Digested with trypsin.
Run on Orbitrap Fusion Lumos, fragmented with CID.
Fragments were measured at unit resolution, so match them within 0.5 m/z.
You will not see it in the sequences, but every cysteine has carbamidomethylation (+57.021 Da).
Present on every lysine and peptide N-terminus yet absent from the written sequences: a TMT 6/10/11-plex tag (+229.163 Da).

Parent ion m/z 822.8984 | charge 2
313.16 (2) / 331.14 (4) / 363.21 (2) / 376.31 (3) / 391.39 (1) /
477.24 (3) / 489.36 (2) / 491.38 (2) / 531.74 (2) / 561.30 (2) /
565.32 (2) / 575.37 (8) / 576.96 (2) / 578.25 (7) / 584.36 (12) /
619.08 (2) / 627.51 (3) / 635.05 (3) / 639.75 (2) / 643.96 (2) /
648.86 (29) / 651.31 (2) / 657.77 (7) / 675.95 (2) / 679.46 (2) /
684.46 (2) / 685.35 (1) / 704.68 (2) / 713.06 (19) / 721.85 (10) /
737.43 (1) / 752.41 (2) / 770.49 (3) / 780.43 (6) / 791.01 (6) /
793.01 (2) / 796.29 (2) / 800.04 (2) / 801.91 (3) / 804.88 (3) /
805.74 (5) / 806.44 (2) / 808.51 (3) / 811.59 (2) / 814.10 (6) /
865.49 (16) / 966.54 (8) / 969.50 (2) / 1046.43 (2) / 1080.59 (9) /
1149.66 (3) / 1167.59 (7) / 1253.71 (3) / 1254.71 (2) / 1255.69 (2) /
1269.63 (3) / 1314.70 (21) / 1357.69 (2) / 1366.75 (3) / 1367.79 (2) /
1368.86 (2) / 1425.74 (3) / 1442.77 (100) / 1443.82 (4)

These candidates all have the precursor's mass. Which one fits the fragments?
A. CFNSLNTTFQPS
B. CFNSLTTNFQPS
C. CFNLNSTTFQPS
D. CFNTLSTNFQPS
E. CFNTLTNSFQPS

Selected: E, CFNTLTNSFQPS. Match counts for b and y ions: 6 for A, 6 for B, 6 for C, 9 for D and 13 for E.

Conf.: 0.99
Peak identities:
* 331.14 = y3 +QPS
* 565.32 = y5 +SF
* 679.46 = y6 +N
* 780.43 = y7 +T
* 1255.69 = y11
* 752.41 = b4
* 865.49 = b5 +L
* 966.54 = b6 +T
* 1080.59 = b7 +N
* 1167.59 = b8 +S
* 1314.70 = b9 +F
* 1442.77 = b10 +Q
* 313.16 = y3-H2O
* 1149.66 = b8-H2O
* 1425.74 = b10-NH3
* 814.10 = parent-H2O²⁺
* 1443.82 = b10+i